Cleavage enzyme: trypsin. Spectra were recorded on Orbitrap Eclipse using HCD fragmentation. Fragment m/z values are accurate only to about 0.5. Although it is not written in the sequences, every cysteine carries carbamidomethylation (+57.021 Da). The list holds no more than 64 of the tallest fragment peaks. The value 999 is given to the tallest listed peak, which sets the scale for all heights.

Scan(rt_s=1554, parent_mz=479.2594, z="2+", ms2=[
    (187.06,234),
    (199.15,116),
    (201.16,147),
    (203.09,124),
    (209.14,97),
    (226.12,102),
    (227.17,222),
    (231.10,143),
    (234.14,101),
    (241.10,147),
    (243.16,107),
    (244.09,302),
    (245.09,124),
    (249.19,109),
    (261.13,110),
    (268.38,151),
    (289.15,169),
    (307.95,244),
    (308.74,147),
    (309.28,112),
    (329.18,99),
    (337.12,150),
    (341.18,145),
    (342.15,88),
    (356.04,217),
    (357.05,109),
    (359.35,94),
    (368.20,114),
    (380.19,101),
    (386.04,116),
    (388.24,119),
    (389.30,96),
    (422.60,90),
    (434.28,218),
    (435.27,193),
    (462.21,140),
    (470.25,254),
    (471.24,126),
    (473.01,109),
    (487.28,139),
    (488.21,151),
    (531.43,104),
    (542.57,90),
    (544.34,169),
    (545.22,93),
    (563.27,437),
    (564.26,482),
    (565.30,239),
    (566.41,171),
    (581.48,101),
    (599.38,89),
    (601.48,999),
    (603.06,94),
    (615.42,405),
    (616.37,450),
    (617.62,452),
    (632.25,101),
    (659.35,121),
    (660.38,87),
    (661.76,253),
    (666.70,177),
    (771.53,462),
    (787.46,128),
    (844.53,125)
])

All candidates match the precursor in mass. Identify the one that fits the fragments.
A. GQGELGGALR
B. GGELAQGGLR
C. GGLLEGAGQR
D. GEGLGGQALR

Answer: D
Ion matches (b and y): 5 for A, 4 for B, 7 for C and 11 for D.

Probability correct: 99%
Matched peaks: 359.35 is y3, 487.28 is y4, 544.34 is y5, 601.48 is y6, 771.53 is y8, 187.06 is b2, 244.09 is b3, 599.38 is b7, 226.12 is b3-H2O, 329.18 is a4